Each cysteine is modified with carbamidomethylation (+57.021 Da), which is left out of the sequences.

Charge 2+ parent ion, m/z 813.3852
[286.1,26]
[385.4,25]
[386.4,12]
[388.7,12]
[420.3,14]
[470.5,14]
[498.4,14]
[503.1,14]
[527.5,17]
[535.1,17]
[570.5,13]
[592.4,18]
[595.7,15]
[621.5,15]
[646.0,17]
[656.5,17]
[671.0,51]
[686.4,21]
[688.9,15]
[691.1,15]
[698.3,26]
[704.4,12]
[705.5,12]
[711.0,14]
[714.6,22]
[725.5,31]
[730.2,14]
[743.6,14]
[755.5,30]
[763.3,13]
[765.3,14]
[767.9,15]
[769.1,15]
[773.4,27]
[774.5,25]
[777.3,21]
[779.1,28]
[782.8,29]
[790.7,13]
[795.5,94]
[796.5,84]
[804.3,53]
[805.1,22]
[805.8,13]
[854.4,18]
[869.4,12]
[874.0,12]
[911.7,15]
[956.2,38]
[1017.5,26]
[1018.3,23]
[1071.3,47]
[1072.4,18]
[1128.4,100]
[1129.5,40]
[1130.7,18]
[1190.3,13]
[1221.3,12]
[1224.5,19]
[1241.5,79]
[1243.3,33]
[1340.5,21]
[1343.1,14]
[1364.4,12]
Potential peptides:
  WVVIGDSNYGEGSSR - 0.99
Modifications: none
Elemental formula: C70H104N20O25
Explained intensity: 43%
Order taken from the database: W1-V2, E11-S13, S14-R15
What each peak is:
ion	m/z
b2	286.1
b3	385.4
b4	498.4
y5	535.1
y6	592.4
y12++	621.5
y13++	671.0
y7	755.5
p-H2O++	804.3
b8-NH3	854.4
y8	869.4
y9	956.2
b9-NH3	1017.5
y10	1071.3
y10 13C	1072.4
y11	1128.4
y11 13C	1129.5
y12-NH3	1224.5
y12	1241.5
y13	1340.5
b13	1364.4

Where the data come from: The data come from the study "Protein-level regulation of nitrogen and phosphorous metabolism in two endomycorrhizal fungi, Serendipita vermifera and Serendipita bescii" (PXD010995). Species sampled: Serendipita vermifera MAFF 305830. Fungal material lysed in SDS buffer, proteins TCA-precipitated, denatured, reduced and trypsin-digested; peptides analysed by two-dimensional LC-MS/MS on an LTQ Orbitrap. Conditions of this sample: method: 2D LC-MS/MS, LTQ Orbitrap. The protease here was trypsin. Fragment tolerance: 0.5 m/z.